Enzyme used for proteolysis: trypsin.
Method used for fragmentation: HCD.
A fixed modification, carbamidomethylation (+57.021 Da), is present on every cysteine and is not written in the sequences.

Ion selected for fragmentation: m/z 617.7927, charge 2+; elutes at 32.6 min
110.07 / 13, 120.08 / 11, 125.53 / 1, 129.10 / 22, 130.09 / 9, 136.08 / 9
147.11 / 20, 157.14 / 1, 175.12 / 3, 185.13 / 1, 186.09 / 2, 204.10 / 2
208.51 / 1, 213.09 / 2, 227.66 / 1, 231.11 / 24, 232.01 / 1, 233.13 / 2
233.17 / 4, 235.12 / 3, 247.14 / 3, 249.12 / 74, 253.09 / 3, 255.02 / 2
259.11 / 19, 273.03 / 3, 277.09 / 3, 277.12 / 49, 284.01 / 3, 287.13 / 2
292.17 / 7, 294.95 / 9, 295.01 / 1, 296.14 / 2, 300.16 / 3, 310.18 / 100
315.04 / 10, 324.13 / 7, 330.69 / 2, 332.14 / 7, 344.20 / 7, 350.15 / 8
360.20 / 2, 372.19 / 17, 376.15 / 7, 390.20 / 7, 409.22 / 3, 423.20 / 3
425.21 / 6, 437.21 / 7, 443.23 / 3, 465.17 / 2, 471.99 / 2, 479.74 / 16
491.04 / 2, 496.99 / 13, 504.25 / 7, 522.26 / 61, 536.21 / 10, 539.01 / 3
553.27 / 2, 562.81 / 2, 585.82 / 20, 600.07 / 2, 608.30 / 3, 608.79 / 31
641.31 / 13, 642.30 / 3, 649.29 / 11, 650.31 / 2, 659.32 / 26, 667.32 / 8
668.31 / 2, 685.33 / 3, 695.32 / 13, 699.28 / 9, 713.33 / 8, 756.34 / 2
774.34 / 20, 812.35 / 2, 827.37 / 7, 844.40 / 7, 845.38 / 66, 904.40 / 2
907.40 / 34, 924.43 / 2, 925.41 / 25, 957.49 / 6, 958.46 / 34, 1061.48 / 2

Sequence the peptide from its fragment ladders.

Precursor record: m/z 617.7927 | charge 2+ | neutral mass 1233.571 Da.

y series, C-terminal end first, starting from the mass of water plus a proton (19.018):
y1 147.11: +128.09 = K
y2 310.18: +163.07 = Y
y3 425.21: +115.03 = D
y4 522.26: +97.05 = P
y5 659.32: +137.06 = H
y6 774.34: +115.02 = a mass that would fit D
y7 845.38: +71.04 = A
y8 958.46: +113.08 = L/I
Last y -> MH+ (whole peptide): 276.12 = a gap that fits E + F (order open)

Beginning at a proton (1.007), read the b ions from the N-terminus:
b2 277.12: +276.11 = a gap that fits E + F (order open)
b3 390.20: +113.08 = L/I
b(n) 713.33: +323.13 = a gap that fits H + W (order open)
b(n) 925.41: +212.08 = a gap that fits D + P (order open)
MH+ - H2O - last b ion: 291.16 = a gap that fits K + Y (order open)

Sequence with mass gaps: <gap 276.11>LA<gap 115.02>HPDYK. Read L as L or I.

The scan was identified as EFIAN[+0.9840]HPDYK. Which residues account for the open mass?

276.11 = EF (calculated 276.111)
115.02 = N[+0.9840] (calculated 115.027)
Its calculated mass is 1233.567 Da, and the precursor gives 1233.571.

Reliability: almost certain, 99%
Fragment matches: 110.07 [immonium H] | 120.08 [immonium F] | 129.10 [y(1)-H2O] | 130.09 [y(1)-NH3] | 136.08 [immonium Y] | 147.11 [y(1)] | 157.14 [internal-IA-CO] | 185.13 [internal-IA] | 213.09 [internal-PD] | 235.12 [internal-HP] | 249.12 [a(2)] | 253.09 [internal-N[+0.9840]H] | 259.11 [b(2)-H2O] | 277.12 [b(2)] | 292.17 [y(2)-H2O] | 300.16 [internal-IAN[+0.9840]] | 310.18 [y(2)] | 324.13 [internal-AN[+0.9840]H] | 350.15 [internal-N[+0.9840]HP] | 372.19 [b(3)-H2O] | 376.15 [internal-PDY] | 390.20 [b(3)] | 423.20 [y(7)²⁺] | 425.21 [y(3)] | 437.21 [internal-IAN[+0.9840]H] | 443.23 [b(4)-H2O] | 465.17 [internal-N[+0.9840]HPD] | 479.74 [y(8)²⁺] | 504.25 [y(4)-H2O] | 522.26 [y(4)] | 553.27 [y(9)²⁺] | 608.79 [precursor-H2O²⁺] | 641.31 [y(5)-H2O] | 659.32 [y(5)] | 685.33 [a(6)] | 695.32 [b(6)-H2O] | 713.33 [b(6)] | 756.34 [y(6)-H2O] | 774.34 [y(6)] | 827.37 [y(7)-H2O] | 845.38 [y(7)] | 907.40 [b(8)-H2O] | 925.41 [b(8)] | 958.46 [y(8)]